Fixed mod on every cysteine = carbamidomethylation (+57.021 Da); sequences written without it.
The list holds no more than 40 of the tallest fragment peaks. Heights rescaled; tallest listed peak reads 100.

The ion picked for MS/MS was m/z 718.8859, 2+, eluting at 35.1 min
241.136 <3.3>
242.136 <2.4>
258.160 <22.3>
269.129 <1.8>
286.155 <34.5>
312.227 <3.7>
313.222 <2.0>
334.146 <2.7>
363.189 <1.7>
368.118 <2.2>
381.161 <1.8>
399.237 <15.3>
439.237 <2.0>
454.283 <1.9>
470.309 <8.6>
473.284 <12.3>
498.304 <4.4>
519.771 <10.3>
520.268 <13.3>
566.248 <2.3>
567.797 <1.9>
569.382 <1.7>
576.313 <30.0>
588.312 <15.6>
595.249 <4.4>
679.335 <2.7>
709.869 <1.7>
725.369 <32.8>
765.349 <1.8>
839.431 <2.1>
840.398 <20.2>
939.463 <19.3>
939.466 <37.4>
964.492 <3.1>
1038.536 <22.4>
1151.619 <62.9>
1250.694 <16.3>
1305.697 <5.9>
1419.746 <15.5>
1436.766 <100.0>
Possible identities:
  WVIVVDHDINAR, probability 0.99
Modified residues: none
Precursor mass error: +0.0 ppm
Matched intensity: 81%
Source protein: 3-polyprenyl-4-hydroxybenzoate decarboxylase (CCNA_00315, A0A0H3C3A6)
Location: 407-418
Taxon: Caulobacter vibrioides
Precursor neutral mass: 1435.757 Da
Assigned peaks:
241.136 <3.3> unassigned
242.136 <2.4> unassigned
258.160 <22.3> a2
269.129 <1.8> unassigned
286.155 <34.5> b2
312.227 <3.7> VIV internal
313.222 <2.0> unassigned
334.146 <2.7> unassigned
363.189 <1.7> y6++
368.118 <2.2> DHD internal
381.161 <1.8> unassigned
399.237 <15.3> b3
439.237 <2.0> unassigned
454.283 <1.9> unassigned
470.309 <8.6> unassigned
473.284 <12.3> y4
498.304 <4.4> b4
519.771 <10.3> y9++
520.268 <13.3> y9++ iso1
566.248 <2.3> unassigned
567.797 <1.9> y10-NH3++
569.382 <1.7> unassigned
576.313 <30.0> y10++
588.312 <15.6> y5
595.249 <4.4> unassigned
679.335 <2.7> unassigned
709.869 <1.7> unassigned
725.369 <32.8> y6
765.349 <1.8> unassigned
839.431 <2.1> unassigned
840.398 <20.2> y7
939.463 <19.3> y8
939.466 <37.4> unassigned
964.492 <3.1> b8
1038.536 <22.4> y9
1151.619 <62.9> y10
1250.694 <16.3> y11
1305.697 <5.9> unassigned
1419.746 <15.5> unassigned
1436.766 <100.0> parent

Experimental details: The specimen is from Caulobacter vibrioides NA1000. Sample details: strain: NA1000; material: whole cells. Protein cleavage by trypsin. The instrument in this experiment was timsTOF Pro.